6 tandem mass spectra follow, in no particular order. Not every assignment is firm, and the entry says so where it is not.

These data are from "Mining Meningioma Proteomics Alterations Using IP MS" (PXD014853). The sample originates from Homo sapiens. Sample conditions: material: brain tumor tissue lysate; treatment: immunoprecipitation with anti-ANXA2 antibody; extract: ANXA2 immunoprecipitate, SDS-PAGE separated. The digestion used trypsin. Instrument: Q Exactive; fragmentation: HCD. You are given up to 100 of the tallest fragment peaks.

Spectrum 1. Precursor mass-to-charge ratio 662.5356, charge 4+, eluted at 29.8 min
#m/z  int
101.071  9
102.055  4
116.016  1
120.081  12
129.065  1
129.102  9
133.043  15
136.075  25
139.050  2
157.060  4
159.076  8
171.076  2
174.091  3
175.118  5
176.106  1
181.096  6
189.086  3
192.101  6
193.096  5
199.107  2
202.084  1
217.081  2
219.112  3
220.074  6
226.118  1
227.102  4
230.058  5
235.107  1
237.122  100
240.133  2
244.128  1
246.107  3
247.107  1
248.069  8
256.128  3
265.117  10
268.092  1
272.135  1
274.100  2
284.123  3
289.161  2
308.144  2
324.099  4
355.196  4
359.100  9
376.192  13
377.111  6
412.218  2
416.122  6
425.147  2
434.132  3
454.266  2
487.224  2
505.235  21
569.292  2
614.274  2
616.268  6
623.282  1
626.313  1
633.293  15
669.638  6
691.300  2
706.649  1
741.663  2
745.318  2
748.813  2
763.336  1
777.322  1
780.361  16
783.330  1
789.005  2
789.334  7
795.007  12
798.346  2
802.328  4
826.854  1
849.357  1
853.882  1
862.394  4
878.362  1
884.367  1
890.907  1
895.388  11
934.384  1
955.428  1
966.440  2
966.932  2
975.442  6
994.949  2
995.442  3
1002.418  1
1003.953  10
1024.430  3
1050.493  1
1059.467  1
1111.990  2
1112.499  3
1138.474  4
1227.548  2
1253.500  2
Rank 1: TYC[Carbamidomethyl]SEPE[Carbamidomethyl]KVDKDNEDFQESNR
ID confidence: 0.30
Competing matches: TYC[Carbamidomethyl]SEPEKVD[Carbamidomethyl]KDNEDFQESNR [0.20]; TYC[Carbamidomethyl]SEPEK[Carbamidomethyl]VDKDNEDFQESNR [0.15]; TYC[Carbamidomethyl]SE[Carbamidomethyl]PEKVDKDNEDFQESNR [0.05]
Assigned peaks, taking the likeliest candidate: 175.118 [y1], 289.161 [y2], 376.192 [y3], 505.235 [y4], 633.293 [y5], 780.361 [y6], 895.388 [y7], 1024.430 [y8], 1138.474 [y9], 1253.500 [y10], 691.300 [y11^2], 748.813 [y12^2], 798.346 [y13^2], 862.394 [y14^2], 955.428 [y15^2], 1003.953 [y16^2], 669.638 [y16^3], 1111.990 [y18^2], 741.663 [y18^3], 795.007 [y19^3], 849.357 [y20^3], 265.117 [b2], 425.147 [b3], 934.384 [b15^2], 272.135 [y2-NH3], 487.224 [y4-H2O], 616.268 [y5-NH3], 308.144 [y5-H2O^2], 763.336 [y6-NH3], 878.362 [y7-NH3], 853.882 [y14-NH3^2], 994.949 [y16-H2O^2], 995.442 [y16-NH3^2], 1059.467 [y17-H2O^2], 247.107 [b2-H2O], 237.122 [a2], 189.086 [internal SE-CO], 199.107 [internal EP-CO], 217.081 [internal SE], 220.074 [internal C[Carbamidomethyl]S-CO], 227.102 [internal EP], 230.058 [internal C[Carbamidomethyl]S-H2O], 244.128 [internal DK], 248.069 [internal C[Carbamidomethyl]S], 256.128 [internal PE[Carbamidomethyl]-CO], 284.123 [internal PE[Carbamidomethyl]], 324.099 [internal YC[Carbamidomethyl]], 359.100 [internal C[Carbamidomethyl]SE-H2O], 377.111 [internal C[Carbamidomethyl]SE], 412.218 [internal PE[Carbamidomethyl]K], 626.313 [internal PE[Carbamidomethyl]KVD], 101.071 [imm Q], 102.055 [imm E], 120.081 [imm F], 133.043 [imm C(cam)], 136.075 [imm Y], 1112.499 [y18^2 iso1]

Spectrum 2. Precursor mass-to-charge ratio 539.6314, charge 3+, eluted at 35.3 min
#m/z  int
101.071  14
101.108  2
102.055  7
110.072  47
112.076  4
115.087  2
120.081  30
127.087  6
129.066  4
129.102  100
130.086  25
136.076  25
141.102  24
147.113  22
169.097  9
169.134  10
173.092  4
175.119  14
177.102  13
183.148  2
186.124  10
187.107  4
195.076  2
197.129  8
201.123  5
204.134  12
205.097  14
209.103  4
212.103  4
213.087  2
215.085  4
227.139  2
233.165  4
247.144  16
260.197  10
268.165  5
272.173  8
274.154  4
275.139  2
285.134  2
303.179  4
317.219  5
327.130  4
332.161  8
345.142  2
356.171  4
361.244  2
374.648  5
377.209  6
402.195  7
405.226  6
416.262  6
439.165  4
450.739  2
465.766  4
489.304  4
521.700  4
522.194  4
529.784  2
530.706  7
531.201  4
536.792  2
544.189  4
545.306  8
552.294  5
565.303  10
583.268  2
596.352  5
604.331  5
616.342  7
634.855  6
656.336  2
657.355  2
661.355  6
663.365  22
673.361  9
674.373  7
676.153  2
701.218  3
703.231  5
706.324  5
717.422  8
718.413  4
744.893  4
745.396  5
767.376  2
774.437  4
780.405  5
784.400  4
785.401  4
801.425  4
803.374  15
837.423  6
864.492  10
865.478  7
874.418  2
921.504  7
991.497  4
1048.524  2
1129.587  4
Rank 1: KYPVAH[Carbamidomethyl]FIDQTLK
ID confidence: 0.60
Assigned peaks: 147.113 [y1], 260.197 [y2], 361.244 [y3], 489.304 [y4], 604.331 [y5], 717.422 [y6], 864.492 [y7], 529.784 [y8^2], 1129.587 [y9], 565.303 [y9^2], 663.365 [y11^2], 744.893 [y12^2], 377.209 [b6^2], 450.739 [b7^2], 129.102 [y1-H2O], 130.086 [y1-NH3], 274.154 [b2-H2O], 275.139 [b2-NH3], 101.108 [a1], 268.165 [internal PVA], 327.130 [internal DQT-H2O], 345.142 [internal DQT], 101.071 [imm Q], 110.072 [imm H], 120.081 [imm F], 136.076 [imm Y], 745.396 [y12^2 iso1]

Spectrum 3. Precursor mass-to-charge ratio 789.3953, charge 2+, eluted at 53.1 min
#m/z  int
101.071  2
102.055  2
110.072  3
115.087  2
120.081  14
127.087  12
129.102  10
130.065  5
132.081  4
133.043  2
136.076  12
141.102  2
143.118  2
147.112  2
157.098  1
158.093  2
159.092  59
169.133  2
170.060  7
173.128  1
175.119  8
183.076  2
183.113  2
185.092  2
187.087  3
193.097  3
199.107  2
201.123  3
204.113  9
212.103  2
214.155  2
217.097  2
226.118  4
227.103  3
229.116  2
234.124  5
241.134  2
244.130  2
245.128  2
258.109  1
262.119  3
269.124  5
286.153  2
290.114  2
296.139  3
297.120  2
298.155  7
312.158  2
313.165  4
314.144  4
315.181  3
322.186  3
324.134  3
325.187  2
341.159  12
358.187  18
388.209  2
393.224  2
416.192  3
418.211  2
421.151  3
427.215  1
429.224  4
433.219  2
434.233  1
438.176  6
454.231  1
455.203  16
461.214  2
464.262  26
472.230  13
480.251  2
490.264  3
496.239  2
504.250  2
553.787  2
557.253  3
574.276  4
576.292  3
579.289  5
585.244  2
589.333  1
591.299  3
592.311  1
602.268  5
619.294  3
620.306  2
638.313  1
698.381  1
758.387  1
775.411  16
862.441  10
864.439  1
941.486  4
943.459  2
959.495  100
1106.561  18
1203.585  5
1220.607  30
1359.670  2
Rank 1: WK[Carbamyl]NFPSPVDAAFR
ID confidence: 0.90
Molecular formula: C74H104N20O19 | Monoisotopic mass: 1576.7787 Da | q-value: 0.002 | Order not shown by the fragments: W1-K2, P7-V8
Assigned peaks: 175.119 [y1], 322.186 [y2], 393.224 [y3], 464.262 [y4], 579.289 [y5], 775.411 [y7], 388.209 [y7^2], 862.441 [y8], 959.495 [y9], 480.251 [y9^2], 1106.561 [y10], 553.787 [y10^2], 1220.607 [y11], 358.187 [b2], 472.230 [b3], 619.294 [b4], 158.093 [y1-NH3], 758.387 [y7-NH3], 941.486 [y9-H2O], 1203.585 [y11-NH3], 341.159 [b2-NH3], 455.203 [b3-NH3], 602.268 [b4-NH3], 157.098 [internal PS-CO], 185.092 [internal PS], 234.124 [internal NF-CO], 245.128 [internal FP], 258.109 [internal DAA], 262.119 [internal NF], 286.153 [internal K[Carbamyl]N], 312.158 [internal PVD], 433.219 [internal K[Carbamyl]NF], 454.231 [internal PVDAA], 496.239 [internal PSPVD], 120.081 [imm F], 159.092 [imm W]

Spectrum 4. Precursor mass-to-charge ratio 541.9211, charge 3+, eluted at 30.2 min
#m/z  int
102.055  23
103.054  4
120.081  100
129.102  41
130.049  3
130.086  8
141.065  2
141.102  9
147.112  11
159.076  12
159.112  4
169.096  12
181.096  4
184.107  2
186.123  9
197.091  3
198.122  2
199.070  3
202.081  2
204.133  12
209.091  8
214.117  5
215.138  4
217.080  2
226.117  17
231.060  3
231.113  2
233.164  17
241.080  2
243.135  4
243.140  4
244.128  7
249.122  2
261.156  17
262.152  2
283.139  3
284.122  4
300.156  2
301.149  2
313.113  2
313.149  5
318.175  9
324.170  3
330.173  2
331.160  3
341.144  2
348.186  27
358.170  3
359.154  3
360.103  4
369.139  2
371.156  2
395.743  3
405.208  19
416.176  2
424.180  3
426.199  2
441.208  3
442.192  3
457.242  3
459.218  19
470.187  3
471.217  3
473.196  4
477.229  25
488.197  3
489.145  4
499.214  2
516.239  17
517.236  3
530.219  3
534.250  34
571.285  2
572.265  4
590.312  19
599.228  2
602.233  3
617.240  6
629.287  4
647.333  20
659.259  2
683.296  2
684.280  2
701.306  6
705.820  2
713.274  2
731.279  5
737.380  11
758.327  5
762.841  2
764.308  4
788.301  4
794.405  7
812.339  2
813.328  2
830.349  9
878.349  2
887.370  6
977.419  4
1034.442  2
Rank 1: VNKDDEEFIE[Carbamidomethyl]SNK
ID confidence: 0.70
Assigned peaks: 147.112 [y1], 261.156 [y2], 348.186 [y3], 534.250 [y4], 647.333 [y5], 324.170 [y5^2], 794.405 [y6], 705.820 [y11^2], 762.841 [y12^2], 214.117 [b2], 457.242 [b4], 572.265 [b5], 701.306 [b6], 830.349 [b7], 977.419 [b8], 129.102 [y1-H2O], 130.086 [y1-NH3], 244.128 [y2-NH3], 330.173 [y3-H2O], 331.160 [y3-NH3], 516.239 [y4-H2O], 197.091 [b2-NH3], 683.296 [b6-H2O], 684.280 [b6-NH3], 812.339 [b7-H2O], 813.328 [b7-NH3], 186.123 [a2], 202.081 [internal SN], 231.060 [internal DD], 300.156 [internal IE[Carbamidomethyl]], 358.170 [internal NKD], 359.154 [internal KDD], 360.103 [internal DDE], 473.196 [internal NKDD], 488.197 [internal KDDE], 489.145 [internal DDEE], 102.055 [imm E], 120.081 [imm F]

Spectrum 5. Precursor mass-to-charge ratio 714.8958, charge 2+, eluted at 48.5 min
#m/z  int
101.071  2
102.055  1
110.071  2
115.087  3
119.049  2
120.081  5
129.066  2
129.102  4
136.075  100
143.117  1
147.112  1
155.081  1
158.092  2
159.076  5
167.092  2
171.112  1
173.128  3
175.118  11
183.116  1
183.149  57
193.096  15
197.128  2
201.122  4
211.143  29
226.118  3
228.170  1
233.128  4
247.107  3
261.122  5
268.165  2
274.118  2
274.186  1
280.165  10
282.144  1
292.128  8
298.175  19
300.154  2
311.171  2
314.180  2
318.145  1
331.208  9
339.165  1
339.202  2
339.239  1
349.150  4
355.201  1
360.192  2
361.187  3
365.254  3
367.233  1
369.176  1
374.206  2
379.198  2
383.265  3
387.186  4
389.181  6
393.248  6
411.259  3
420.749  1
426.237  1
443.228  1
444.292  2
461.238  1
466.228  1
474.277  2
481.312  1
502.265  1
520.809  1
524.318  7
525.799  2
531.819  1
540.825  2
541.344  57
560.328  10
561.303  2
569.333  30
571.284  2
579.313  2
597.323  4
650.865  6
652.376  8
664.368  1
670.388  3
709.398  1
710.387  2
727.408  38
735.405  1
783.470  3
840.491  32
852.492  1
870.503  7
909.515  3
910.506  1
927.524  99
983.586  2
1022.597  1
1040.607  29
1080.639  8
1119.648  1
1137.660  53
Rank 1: GAYPLSIE[Carbamidomethyl]PIGVR
ID confidence: 0.75
Assigned peaks: 175.118 [y1], 274.186 [y2], 331.208 [y3], 444.292 [y4], 541.344 [y5], 727.408 [y6], 840.491 [y7], 420.749 [y7^2], 927.524 [y8], 1040.607 [y9], 520.809 [y9^2], 1137.660 [y10], 569.333 [y10^2], 650.865 [y11^2], 129.066 [b2], 292.128 [b3], 389.181 [b4], 502.265 [b5], 158.092 [y1-NH3], 314.180 [y3-NH3], 524.318 [y5-NH3], 709.398 [y6-H2O], 710.387 [y6-NH3], 355.201 [y6-H2O^2], 909.515 [y8-H2O], 1022.597 [y9-H2O], 1119.648 [y10-H2O], 560.328 [y10-H2O^2], 274.118 [b3-H2O], 571.284 [b6-H2O], 101.071 [a2], 361.187 [a4], 143.117 [internal IG-CO], 171.112 [internal IG], 173.128 [internal LS-CO], 183.149 [internal PL-CO], 201.122 [internal LS], 211.143 [internal PL], 233.128 [internal YP-CO], 261.122 [internal YP], 268.165 [internal PIG], 280.165 [internal PLS-H2O], 282.144 [internal IE[Carbamidomethyl]-H2O], 298.175 [internal PLS], 300.154 [internal IE[Carbamidomethyl]], 367.233 [internal PIGV], 369.176 [internal SIE[Carbamidomethyl]-H2O], 374.206 [internal YPL], 387.186 [internal SIE[Carbamidomethyl]], 411.259 [internal PLSI], 461.238 [internal YPLS], 597.323 [internal PLSIE[Carbamidomethyl]], 136.075 [imm Y]

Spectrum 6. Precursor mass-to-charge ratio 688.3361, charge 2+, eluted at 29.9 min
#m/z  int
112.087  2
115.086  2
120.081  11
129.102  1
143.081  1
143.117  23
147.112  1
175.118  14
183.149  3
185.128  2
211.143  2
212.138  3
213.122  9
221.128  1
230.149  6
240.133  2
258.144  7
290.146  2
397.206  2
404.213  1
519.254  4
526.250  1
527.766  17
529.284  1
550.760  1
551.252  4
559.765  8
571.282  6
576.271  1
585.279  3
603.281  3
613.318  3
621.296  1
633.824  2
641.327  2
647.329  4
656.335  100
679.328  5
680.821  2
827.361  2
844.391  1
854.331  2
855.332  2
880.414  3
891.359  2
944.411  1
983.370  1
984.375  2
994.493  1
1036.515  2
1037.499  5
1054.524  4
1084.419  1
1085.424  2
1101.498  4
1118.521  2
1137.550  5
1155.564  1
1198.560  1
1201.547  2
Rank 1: [Carbamidomethyl]-LSPLGEEM[Oxidation]RDR
ID confidence: 0.40
Assigned peaks: 175.118 [y1], 290.146 [y2], 1118.521 [y9], 559.765 [y9^2], 603.281 [y10^2], 258.144 [b2], 1201.547 [b10], 529.284 [y4-CH4SO], 844.391 [y7-CH4SO], 891.359 [y7-NH3], 1054.524 [y9-CH4SO], 1101.498 [y9-NH3], 527.766 [y9-CH4SO^2], 550.760 [y9-H2O^2], 551.252 [y9-NH3^2], 571.282 [y10-CH4SO^2], 240.133 [b2-H2O], 1137.550 [b10-CH4SO], 143.117 [a1], 230.149 [a2], 656.335 [precursor-CH4SO^2], 679.328 [precursor-H2O^2], 397.206 [internal PLGE], 526.250 [internal PLGEE], 112.087 [imm R-NH3]